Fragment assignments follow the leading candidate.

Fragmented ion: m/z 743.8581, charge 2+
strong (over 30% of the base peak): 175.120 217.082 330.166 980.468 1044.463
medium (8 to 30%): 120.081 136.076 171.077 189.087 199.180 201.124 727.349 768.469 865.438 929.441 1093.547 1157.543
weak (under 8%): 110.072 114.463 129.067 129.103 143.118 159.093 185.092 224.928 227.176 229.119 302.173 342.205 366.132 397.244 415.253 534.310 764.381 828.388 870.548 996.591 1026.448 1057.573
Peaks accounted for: [(175.12, "y1"), (727.35, "y5"), (828.39, "y6"), (929.44, "y7"), (1044.46, "y8"), (1157.54, "y9"), (217.08, "b2"), (330.17, "b3"), (865.44, "y7-CH4SO"), (980.47, "y8-CH4SO"), (1026.45, "y8-H2O"), (1093.55, "y9-CH4SO"), (189.09, "a2"), (302.17, "a3"), (199.18, "internal LI-CO"), (201.12, "internal DL-CO"), (227.18, "internal LI"), (229.12, "internal DL"), (342.21, "internal DLI"), (136.08, "Y immonium")]
Top hit: TDLIDTTEM[Oxidation]YLR, very strong
Modifications: oxidation on M9
Chemical formula: C63H103N15O24S
Calculated mass: 1485.7021 Da
Error: -0.3 ppm
Intensity explained: 83%
Bond coverage: 7 of 11
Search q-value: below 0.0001
Neutral mass: 1485.702 Da

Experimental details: The sample originates from Microbacterium sp. Experimental condition: strain: HG3. Enzyme used for proteolysis: trypsin. Which instrument? Q Exactive HF.